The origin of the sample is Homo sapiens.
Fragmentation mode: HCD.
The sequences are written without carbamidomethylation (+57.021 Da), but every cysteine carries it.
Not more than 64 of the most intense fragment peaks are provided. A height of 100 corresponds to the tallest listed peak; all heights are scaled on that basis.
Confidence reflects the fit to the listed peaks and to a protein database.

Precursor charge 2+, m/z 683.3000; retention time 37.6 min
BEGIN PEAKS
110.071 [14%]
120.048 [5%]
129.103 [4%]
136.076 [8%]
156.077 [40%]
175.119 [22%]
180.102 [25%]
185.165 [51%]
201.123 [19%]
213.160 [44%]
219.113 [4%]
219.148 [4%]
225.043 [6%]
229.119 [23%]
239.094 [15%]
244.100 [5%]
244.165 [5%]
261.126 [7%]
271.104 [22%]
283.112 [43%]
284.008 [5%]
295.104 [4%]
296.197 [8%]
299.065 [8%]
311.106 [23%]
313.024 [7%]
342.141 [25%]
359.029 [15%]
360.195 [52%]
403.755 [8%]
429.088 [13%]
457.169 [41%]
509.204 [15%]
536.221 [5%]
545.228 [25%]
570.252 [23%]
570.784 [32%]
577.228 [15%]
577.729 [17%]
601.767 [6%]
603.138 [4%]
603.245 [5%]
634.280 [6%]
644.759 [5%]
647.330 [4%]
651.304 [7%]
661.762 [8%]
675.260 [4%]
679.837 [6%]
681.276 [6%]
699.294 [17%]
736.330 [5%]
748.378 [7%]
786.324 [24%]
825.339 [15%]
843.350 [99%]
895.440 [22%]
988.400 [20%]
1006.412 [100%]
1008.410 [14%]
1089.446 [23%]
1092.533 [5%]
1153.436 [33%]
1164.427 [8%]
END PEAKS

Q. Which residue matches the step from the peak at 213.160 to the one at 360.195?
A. The spacing of 147.035 matches methionine (M) with oxidation, whose residue mass is 147.035.

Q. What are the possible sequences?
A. {"VLM[+15.9949]YGSELDADH": 0.90}

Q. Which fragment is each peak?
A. 110.071 is immonium H, 136.076 is immonium Y, 156.077 is y1, 185.165 is a2, 201.123 is int. LD-CO, 213.160 is b2, 229.119 is int. LD, 261.126 is int. LM[+15.9949], 271.104 is y2, 283.112 is int. M[+15.9949]Y-CO, 296.197 is b3-CH4SO, 311.106 is int. M[+15.9949]Y, 342.141 is y3, 360.195 is b3, 457.169 is y4, 545.228 is y10-CH4SO 2+, 570.252 is y5, 577.228 is y10 2+, 577.729 is y10 2+ 13C, 651.304 is precursor-CH4SO 2+, 699.294 is y6, 786.324 is y7, 825.339 is y8-H2O, 843.350 is y8, 988.400 is y9-H2O, 1006.412 is y9, 1089.446 is y10-CH4SO

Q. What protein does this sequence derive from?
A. Tryptophan 5-hydroxylase 1 (TPH1, P17752), residues 122 to 133; it is shared, with other genes numbering 1.

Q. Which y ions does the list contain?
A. y1, y2, y3, y4, y5, y6, y7, y8, y9 and y10.